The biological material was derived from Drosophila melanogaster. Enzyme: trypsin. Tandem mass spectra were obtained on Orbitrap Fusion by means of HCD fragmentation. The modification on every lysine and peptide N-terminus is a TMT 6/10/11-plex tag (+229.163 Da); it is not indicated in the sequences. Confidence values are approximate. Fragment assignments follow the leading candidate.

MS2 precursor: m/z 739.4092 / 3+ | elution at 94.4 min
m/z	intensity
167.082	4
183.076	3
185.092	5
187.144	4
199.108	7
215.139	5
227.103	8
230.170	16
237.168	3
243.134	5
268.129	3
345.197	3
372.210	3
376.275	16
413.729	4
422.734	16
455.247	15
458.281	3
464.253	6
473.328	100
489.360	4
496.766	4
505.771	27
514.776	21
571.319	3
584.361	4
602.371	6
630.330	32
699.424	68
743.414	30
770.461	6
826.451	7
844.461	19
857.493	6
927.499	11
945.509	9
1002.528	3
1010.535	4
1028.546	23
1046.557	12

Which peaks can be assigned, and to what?
473.328 is y2 | 699.424 is y4 | 630.330 is b4 | 743.414 is b5 | 1028.546 is b8-H2O | 844.461 is b6 | 230.170 is tag ion | 376.275 is y1 | 1046.557 is b8 | 927.499 is b7-H2O | 945.509 is b7 | 227.103 is int(PE) | 199.108 is int(PE-CO) | 826.451 is b6-H2O | 857.493 is y6 | 602.371 is y3 | 770.461 is y5 | 243.134 is int(LE) | 215.139 is int(LT) | 584.361 is y3-H2O | 187.144 is int(LT-CO) | 345.197 is b1 | 458.281 is b2 | 237.168 is y2++

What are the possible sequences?
DIGDLTTTLEASAPEPK
Confidence in the match: confident, 99%